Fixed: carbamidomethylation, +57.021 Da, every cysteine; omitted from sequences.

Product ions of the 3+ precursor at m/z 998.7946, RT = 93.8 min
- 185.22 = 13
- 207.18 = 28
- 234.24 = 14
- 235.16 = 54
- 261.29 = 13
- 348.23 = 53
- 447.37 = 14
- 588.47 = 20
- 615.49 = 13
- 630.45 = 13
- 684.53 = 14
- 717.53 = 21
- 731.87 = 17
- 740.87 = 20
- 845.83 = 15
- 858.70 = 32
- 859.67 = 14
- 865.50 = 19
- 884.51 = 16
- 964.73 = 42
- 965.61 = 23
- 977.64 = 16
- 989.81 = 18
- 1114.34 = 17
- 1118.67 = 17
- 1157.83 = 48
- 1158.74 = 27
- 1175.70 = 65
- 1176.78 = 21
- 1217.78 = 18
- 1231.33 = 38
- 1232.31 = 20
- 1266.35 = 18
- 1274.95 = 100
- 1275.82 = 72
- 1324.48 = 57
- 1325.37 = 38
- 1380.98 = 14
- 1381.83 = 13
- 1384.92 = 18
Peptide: SFIVSFSNNAPDPEKDCAMVQEFFSK (very likely)
Theoretical neutral mass: 2993.3575 Da; Share of listed intensity explained: 50%; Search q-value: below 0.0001
Interpreted peaks:
* 1274.95 = y22++
* 1324.48 = y23++
* 235.16 = b2
* 348.23 = b3
* 1157.83 = y20++
* 964.73 = y16++
* 1231.33 = y21++
* 858.70 = y14++
* 207.18 = a2
* 865.50 = b8-NH3
* 1114.34 = y19++
* 884.51 = y7
* 234.24 = y2
* 1380.98 = y24++ or b24++
* 447.37 = b4

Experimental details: The sample material stems from Arabidopsis thaliana. Sample conditions: material: seedlings; time: 10 days old. The digest was prepared with trypsin. Acquired on Orbitrap Fusion. MS2 resolution: low (0.5 m/z tolerance).